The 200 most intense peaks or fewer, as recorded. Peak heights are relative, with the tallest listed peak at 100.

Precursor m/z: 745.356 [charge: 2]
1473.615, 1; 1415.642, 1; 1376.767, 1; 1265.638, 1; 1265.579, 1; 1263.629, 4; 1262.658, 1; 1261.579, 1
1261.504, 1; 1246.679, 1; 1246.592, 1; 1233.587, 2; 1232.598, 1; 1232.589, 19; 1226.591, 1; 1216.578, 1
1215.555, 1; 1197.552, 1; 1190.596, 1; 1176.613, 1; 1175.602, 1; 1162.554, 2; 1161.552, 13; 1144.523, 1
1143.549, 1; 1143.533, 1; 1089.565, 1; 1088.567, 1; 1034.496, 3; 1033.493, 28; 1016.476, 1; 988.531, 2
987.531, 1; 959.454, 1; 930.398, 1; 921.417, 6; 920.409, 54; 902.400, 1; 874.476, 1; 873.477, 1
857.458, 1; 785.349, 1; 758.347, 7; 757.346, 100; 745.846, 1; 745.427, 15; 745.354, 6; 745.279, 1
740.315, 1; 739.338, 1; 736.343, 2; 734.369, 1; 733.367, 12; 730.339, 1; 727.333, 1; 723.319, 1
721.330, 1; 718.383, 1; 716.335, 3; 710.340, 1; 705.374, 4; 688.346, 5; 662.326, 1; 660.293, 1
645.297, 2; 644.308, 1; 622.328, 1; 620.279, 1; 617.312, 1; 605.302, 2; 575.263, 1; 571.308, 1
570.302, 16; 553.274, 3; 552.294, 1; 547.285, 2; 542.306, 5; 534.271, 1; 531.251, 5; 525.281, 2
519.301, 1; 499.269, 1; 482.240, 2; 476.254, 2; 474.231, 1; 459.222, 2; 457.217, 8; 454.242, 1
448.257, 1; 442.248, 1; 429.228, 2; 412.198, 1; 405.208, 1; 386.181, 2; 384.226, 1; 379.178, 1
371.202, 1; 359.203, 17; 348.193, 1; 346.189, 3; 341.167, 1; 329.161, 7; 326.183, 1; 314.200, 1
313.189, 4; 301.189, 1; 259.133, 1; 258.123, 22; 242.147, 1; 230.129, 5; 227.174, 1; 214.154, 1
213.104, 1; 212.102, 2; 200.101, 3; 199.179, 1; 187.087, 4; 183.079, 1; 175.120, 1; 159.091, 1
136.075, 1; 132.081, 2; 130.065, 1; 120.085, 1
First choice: AWAQLYPEGDPSR (99%)
Modifications: none; Chemical formula: C67H96N18O21; Explained intensity: 80%; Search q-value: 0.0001; From protein: Methylenetetrahydrofolate reductase (CEY00_Acc00387, A0A2R6S0G5); Residues: 556-568; Organism: Actinidia chinensis; Residues the ladder does not order: A1-W2, P11-S12
What each peak is: 136.08 = Imm-Y, 159.09 = Imm-W, 175.12 = y(1), 200.10 = int. AQ, 214.15 = int. QL-CO, 230.13 = a(2), 242.15 = int. QL, 258.12 = b(2), 313.19 = int. AQL, 329.16 = b(3), 359.20 = y(3), 379.18 = y(7)^2, 386.18 = int. WAQ, 457.22 = b(4), 474.23 = y(4), 499.27 = int. WAQL, 531.25 = y(5), 542.31 = a(5), 552.29 = b(5)-H2O, 553.27 = b(5)-NH3, 570.30 = b(5), 571.31 = b(5) 13C, 660.29 = y(6), 705.37 = a(6), 716.34 = b(6)-NH3, 733.37 = b(6), 734.37 = b(6) 13C, 739.34 = y(7)-H2O, 740.32 = y(7)-NH3, 745.35 = parent^2, 757.35 = y(7), 758.35 = y(7) 13C, 902.40 = y(8)-H2O, 920.41 = y(8), 921.42 = y(8) 13C, 959.45 = b(8), 1016.48 = b(9), 1033.49 = y(9), 1034.50 = y(9) 13C, 1143.53 = y(10)-H2O, 1144.52 = y(10)-NH3, 1161.55 = y(10), 1162.55 = y(10) 13C, 1215.56 = y(11)-NH3, 1232.59 = y(11), 1233.59 = y(11) 13C

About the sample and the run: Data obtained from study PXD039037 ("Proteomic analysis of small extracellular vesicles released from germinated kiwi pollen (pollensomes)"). The sample comes from Actinidia chinensis. Sample conditions: material: extracellular vesicles from pollen; treatment: germinated pollen; medium: germination medium (10% sucrose, boric acid, calcium nitrate). Proteins were proteolysed with trypsin. The mass spectrometer was TripleTOF 6600.